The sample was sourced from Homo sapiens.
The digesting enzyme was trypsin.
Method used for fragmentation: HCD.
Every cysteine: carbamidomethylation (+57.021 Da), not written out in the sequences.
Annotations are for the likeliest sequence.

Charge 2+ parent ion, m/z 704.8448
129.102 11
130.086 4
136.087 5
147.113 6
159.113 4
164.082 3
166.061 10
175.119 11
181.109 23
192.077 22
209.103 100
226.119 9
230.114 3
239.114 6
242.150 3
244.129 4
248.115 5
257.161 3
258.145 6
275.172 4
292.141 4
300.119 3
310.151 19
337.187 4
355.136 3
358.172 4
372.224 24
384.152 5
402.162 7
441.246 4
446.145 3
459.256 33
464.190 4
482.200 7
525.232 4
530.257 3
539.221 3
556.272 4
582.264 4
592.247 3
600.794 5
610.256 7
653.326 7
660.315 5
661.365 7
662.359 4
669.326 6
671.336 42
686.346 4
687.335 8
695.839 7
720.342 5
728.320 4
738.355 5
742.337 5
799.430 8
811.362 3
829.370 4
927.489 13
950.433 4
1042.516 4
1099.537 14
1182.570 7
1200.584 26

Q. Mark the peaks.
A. 147.113 y1, 275.172 y2, 372.224 y3, 459.256 y4, 671.336 y6, 799.430 y7, 927.489 y9, 1042.516 y10, 1099.537 y11, 1200.584 y12, 600.794 y12^2, 669.326 y13^2, 209.103 b2, 310.151 b3, 482.200 b5, 539.221 b6, 610.256 b7, 738.355 b8, 950.433 b10, 129.102 y1-H2O, 130.086 y1-NH3, 257.161 y2-H2O, 258.145 y2-NH3, 441.246 y4-H2O, 556.272 y5-H2O, 653.326 y6-H2O, 1182.570 y12-H2O, 660.315 y13-H2O^2, 292.141 b3-H2O, 464.190 b5-H2O, 592.247 b7-H2O, 720.342 b8-H2O, 181.109 a2, 582.264 a7, 695.839 parent-H2O^2, 226.119 internal-PQ, 239.114 internal-HT, 300.119 internal-PDS, 525.232 internal-PDSPQ

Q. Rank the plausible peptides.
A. AHTGDGAKPDSPQK (near certain, 99%)

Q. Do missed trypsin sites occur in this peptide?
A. Count: 0.

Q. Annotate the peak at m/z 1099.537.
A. m/z: 1099.537 | Ion: y11 | Description: the last 11 residues (GDGAKPDSPQK), charge 1+

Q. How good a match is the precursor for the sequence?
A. The m/z should be 704.8444 in theory, so the error is +0.6 ppm.